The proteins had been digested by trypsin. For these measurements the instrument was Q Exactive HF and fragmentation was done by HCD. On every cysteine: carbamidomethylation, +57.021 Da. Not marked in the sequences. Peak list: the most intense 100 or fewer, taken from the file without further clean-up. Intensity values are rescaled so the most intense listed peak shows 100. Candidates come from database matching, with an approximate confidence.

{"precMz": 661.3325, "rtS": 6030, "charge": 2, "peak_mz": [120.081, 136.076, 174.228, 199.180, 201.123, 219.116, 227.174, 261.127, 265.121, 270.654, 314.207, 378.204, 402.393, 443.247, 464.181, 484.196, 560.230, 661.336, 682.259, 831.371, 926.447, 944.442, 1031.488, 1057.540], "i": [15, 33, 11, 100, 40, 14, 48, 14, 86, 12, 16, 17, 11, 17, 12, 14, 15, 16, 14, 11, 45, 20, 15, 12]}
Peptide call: LISELDDGTLM[Oxidation]V
P(correct): 85%
PTMs: oxidation on M11 | Molecular formula: C56H96N12O22S | Calculated mass: 1320.6483 Da | Intensity explained: 71% | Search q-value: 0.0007 | Protein match: Serine (or cysteine) peptidase inhibitor, clade A, member 3K (Serpina3k, A0A0R4J0I1) | Neutral mass: 1320.650 Da | Specificity: one end was not made by the enzyme | Residues the ladder does not order: L5-T9, M11-V12
Peak identities:
199.18 a2
265.12 y2
227.17 b2
926.45 b9-H2O
201.12 y2-CH4SO
944.44 b9
443.25 b4
378.20 y3
314.21 b3
1031.49 y10-CH4SO
261.13 int(LM[Oxidation])
1057.54 b10